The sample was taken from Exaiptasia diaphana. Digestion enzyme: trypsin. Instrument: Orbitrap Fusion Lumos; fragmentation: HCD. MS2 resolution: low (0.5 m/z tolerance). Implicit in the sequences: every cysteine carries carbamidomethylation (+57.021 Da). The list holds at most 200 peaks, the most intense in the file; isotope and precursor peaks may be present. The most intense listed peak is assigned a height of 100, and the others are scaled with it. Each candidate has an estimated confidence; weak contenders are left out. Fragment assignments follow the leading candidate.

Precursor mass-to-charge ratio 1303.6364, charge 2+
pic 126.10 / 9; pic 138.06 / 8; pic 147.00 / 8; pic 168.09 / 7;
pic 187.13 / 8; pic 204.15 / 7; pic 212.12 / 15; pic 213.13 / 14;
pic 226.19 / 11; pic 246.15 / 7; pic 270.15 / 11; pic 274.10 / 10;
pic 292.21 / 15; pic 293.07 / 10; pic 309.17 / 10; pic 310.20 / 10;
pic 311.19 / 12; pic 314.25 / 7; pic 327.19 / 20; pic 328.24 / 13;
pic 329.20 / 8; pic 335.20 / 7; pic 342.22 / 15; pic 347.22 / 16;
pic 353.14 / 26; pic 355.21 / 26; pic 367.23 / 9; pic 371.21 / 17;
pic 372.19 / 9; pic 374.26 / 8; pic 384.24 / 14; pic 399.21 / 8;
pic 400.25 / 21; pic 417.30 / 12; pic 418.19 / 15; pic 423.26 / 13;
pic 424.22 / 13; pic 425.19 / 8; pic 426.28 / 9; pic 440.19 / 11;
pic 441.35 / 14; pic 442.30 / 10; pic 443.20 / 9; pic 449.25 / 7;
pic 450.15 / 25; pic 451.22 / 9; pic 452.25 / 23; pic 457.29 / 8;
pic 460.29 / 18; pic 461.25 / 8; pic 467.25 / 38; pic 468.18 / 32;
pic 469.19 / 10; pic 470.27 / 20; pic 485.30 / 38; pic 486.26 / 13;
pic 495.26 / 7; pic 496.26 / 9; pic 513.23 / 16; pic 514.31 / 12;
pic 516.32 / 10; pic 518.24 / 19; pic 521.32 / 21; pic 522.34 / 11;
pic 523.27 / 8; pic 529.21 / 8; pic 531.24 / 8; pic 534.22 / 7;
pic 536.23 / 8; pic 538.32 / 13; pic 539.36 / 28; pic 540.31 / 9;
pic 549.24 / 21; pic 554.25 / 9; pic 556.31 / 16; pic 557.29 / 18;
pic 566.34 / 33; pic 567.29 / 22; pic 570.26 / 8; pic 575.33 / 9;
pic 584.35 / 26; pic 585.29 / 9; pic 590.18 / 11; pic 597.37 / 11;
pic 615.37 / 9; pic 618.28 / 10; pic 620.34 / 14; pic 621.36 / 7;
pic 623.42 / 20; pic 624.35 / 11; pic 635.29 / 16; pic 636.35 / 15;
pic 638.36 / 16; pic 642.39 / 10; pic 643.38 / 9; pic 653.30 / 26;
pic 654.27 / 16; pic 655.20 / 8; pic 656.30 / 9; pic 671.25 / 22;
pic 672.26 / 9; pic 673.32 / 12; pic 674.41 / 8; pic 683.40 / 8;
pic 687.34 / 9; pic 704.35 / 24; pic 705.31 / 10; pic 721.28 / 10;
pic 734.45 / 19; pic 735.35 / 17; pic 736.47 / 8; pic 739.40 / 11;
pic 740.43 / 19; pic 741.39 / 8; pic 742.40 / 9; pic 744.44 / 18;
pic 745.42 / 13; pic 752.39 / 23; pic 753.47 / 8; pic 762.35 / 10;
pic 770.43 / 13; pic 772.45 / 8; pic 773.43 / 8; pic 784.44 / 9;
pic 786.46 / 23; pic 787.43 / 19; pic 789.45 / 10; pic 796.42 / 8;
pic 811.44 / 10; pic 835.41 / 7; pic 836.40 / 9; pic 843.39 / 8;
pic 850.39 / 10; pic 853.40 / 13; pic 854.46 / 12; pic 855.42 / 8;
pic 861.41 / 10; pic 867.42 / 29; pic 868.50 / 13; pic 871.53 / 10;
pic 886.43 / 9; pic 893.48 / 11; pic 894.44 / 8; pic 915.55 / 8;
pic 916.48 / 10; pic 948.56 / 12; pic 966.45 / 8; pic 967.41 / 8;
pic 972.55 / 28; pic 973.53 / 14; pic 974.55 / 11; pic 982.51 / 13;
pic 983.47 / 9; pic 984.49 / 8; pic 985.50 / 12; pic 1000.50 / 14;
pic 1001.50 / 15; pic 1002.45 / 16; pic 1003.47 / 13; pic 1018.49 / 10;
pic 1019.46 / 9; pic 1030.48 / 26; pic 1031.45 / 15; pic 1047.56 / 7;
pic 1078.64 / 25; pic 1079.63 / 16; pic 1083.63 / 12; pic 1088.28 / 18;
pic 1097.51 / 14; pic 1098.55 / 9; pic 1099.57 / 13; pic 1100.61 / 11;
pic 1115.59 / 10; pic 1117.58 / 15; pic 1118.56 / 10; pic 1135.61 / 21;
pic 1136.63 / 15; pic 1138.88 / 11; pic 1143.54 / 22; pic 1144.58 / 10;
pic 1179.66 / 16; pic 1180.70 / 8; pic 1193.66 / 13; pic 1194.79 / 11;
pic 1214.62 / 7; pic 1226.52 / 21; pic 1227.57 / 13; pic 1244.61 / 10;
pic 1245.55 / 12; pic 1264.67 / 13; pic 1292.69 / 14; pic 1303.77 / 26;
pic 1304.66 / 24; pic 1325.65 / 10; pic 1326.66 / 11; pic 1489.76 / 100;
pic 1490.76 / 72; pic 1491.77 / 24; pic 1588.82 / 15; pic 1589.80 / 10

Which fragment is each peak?
147.00 → y1
212.12 → b2
246.15 → y2
309.17 → b3-18
327.19 → b3
347.22 → y3
367.23 → b4-17
384.24 → b4
457.29 → a5
460.29 → y4
461.25 → y4 iso1
467.25 → b5-18
485.30 → b5
486.26 → b5 iso1
556.31 → a6
566.34 → b6-18
584.35 → b6
585.29 → b6 iso1
623.42 → y5
624.35 → y5 iso1
653.30 → b7-18
671.25 → b7
672.26 → b7 iso1
742.40 → a8
752.39 → b8-18
770.43 → b8
786.46 → y6
853.40 → b9-18
871.53 → b9
915.55 → y7
972.55 → y8
973.53 → y8 iso1
1000.50 → b10-18
1001.50 → b10-17
1018.49 → b10
1099.57 → b11-18
1117.58 → b11
1135.61 → y9
1136.63 → y9 iso1
1214.62 → b12
1264.67 → y10
1325.65 → b13-17
1489.76 → y12
1490.76 → y12 iso1
1588.82 → y13
1589.80 → y13 iso1

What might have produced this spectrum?
* NPDGTVSVTFVPQEYGEYYLTVK (very high)

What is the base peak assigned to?
Assignment for m/z 1489.76: y12, i.e. the last 12 residues (PQEYGEYYLTVK), charge 1+.

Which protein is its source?
Calponin-homology (CH) domain-containing protein (A0A913WYH0), residues 2159 to 2181.